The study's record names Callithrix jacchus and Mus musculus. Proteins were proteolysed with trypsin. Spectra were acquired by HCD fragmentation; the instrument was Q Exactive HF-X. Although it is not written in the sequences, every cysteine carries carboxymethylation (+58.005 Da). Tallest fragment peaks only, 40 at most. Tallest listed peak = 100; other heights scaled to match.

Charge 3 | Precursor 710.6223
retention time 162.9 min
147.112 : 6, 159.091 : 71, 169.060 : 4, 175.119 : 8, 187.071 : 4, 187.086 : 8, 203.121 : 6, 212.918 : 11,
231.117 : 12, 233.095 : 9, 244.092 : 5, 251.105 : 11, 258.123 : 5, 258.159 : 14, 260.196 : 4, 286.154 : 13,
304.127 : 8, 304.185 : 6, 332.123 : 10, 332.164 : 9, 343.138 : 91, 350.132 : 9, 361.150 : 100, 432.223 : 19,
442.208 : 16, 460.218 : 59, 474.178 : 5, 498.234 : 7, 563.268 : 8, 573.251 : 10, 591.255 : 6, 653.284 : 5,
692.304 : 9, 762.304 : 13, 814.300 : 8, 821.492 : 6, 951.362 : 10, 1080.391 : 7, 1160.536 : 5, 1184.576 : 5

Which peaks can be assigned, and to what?
175.119 is y1, 653.284 is y5, 814.300 is y6, 951.362 is y7, 1080.391 is y8, 762.304 is y12^2+, 187.071 is b2, 350.132 is b3, 169.060 is b2-H2O, 332.123 is b3-H2O, 159.091 is immonium W

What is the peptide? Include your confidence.
#1 EGYAWAEDKEHCEEYGR, firm

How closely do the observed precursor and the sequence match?
theoretical_mz=710.6217; error=+0.9 ppm.

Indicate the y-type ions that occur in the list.
y1, y5, y6, y7, y8 and y12.

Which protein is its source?
RNA-splicing ligase RtcB homolog (Rtcb, Q99LF4, Mus musculus), residues 182 to 198 (shared; other genes: 2).